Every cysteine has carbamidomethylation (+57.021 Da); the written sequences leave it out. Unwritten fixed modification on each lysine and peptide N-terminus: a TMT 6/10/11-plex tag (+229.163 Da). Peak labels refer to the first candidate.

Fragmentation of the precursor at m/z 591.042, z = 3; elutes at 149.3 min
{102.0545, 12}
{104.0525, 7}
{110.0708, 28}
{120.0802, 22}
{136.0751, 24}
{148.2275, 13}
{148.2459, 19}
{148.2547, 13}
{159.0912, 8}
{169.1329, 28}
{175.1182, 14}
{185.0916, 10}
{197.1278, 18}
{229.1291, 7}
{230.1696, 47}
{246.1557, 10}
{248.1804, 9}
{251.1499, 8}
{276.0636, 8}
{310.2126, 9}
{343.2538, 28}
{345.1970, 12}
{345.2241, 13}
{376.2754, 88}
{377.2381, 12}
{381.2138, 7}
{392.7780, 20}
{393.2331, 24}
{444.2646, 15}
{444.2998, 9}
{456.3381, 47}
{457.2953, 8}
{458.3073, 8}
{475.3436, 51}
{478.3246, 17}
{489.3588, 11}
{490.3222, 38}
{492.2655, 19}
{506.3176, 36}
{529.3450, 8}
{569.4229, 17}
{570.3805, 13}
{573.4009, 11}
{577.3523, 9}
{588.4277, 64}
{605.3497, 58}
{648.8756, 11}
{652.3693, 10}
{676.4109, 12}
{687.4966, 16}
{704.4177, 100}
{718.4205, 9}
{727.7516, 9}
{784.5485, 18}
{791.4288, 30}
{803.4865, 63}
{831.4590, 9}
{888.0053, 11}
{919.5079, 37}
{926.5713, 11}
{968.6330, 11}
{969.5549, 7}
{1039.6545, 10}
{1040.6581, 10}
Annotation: y1 +K = 376.2754; y2 +V = 475.3436; y3 +L = 588.4277; y4 +V = 687.4966; y5 +P = 784.5485; y5^2+ = 392.7780; y7 +PS = 968.6330; b1 +D = 345.1970; b2 +F = 492.2655; b3 +L = 605.3497; b4 +V = 704.4177; b5 +V = 803.4865; b7-18 = 969.5549; a3 = 577.3523; VP-28 internal = 169.1329; PS internal = 185.0916; VP internal = 197.1278; PVL internal = 310.2126; VPSP internal = 381.2138; immonium F = 120.0802; whole tag = 230.1696
Best candidate: DFLVVPSPVLVK
How sure: 99%
Modified residues: only the fixed ones; Calculated monoisotopic mass: 1770.1061 Da; Backbone bonds with an ion: 10 of 11; Source protein: 1-phosphatidylinositol 4-kinase (PI4KA, A0ABI8ADM1); Species: Felis catus; Neutral mass: 1770.104 Da

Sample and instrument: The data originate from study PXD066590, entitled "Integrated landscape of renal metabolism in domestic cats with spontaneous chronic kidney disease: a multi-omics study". The sample comes from Felis catus. Sample conditions: material: kidney cortex. Peptides were generated by digestion with trypsin. Measured on Orbitrap Fusion Lumos.